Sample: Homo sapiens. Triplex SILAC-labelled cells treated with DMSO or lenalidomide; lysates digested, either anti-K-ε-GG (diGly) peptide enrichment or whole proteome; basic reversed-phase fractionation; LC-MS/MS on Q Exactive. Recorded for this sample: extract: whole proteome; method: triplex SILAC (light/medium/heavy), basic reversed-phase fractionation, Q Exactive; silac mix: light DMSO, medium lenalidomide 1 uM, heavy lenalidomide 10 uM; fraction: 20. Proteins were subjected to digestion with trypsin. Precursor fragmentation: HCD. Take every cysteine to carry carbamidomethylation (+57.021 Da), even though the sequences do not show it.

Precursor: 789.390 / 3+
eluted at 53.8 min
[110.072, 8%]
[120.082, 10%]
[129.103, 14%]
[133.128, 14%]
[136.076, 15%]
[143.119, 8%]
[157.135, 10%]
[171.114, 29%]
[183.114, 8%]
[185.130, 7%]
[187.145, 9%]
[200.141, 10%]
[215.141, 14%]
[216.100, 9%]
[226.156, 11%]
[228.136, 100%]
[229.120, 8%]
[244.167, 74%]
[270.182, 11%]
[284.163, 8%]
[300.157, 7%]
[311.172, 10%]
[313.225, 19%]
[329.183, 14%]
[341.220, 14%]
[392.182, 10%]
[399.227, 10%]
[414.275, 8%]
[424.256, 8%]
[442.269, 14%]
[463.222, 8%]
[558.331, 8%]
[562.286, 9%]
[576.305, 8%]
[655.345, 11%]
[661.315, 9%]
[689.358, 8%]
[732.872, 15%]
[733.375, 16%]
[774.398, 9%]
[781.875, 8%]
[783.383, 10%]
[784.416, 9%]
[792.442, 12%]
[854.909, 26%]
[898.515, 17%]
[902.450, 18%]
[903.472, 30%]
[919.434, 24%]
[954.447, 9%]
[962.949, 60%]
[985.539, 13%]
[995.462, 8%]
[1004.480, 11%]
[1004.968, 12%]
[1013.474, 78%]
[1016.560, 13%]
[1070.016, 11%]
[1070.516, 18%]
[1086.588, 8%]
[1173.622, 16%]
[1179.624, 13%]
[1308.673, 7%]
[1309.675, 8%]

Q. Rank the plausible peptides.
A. GGLLTSEEDSGFSTSPKDNSLPK
Confidence: 99%

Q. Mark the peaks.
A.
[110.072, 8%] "unassigned"
[120.082, 10%] "immonium F"
[129.103, 14%] "y(1)-H2O"
[133.128, 14%] "unassigned"
[136.076, 15%] "unassigned"
[143.119, 8%] "int GL-CO"
[157.135, 10%] "unassigned"
[171.114, 29%] "int GL"
[183.114, 8%] "unassigned"
[185.130, 7%] "unassigned"
[187.145, 9%] "int LT-CO"
[200.141, 10%] "a(3)"
[215.141, 14%] "int LT"
[216.100, 9%] "unassigned"
[226.156, 11%] "y(2)-H2O"
[228.136, 100%] "b(3)"
[229.120, 8%] "unassigned"
[244.167, 74%] "y(2)"
[270.182, 11%] "unassigned"
[284.163, 8%] "unassigned"
[300.157, 7%] "unassigned"
[311.172, 10%] "unassigned"
[313.225, 19%] "a(4)"
[329.183, 14%] "unassigned"
[341.220, 14%] "b(4)"
[392.182, 10%] "unassigned"
[399.227, 10%] "unassigned"
[414.275, 8%] "a(5)"
[424.256, 8%] "b(5)-H2O"
[442.269, 14%] "b(5)"
[463.222, 8%] "unassigned"
[558.331, 8%] "y(5)"
[562.286, 9%] "unassigned"
[576.305, 8%] "unassigned"
[655.345, 11%] "y(6)-H2O"
[661.315, 9%] "unassigned"
[689.358, 8%] "y(13)++"
[732.872, 15%] "y(14)++"
[733.375, 16%] "y(14)++ isotope"
[774.398, 9%] "unassigned"
[781.875, 8%] "y(15)-NH3++"
[783.383, 10%] "parent-H2O+++"
[784.416, 9%] "unassigned"
[792.442, 12%] "unassigned"
[854.909, 26%] "y(16)++"
[898.515, 17%] "unassigned"
[902.450, 18%] "unassigned"
[903.472, 30%] "unassigned"
[919.434, 24%] "y(17)++"
[954.447, 9%] "unassigned"
[962.949, 60%] "y(18)++"
[985.539, 13%] "y(9)"
[995.462, 8%] "unassigned"
[1004.480, 11%] "unassigned"
[1004.968, 12%] "y(19)-NH3++"
[1013.474, 78%] "y(19)++"
[1016.560, 13%] "unassigned"
[1070.016, 11%] "y(20)++"
[1070.516, 18%] "y(20)++ isotope"
[1086.588, 8%] "y(10)"
[1173.622, 16%] "y(11)"
[1179.624, 13%] "unassigned"
[1308.673, 7%] "unassigned"
[1309.675, 8%] "unassigned"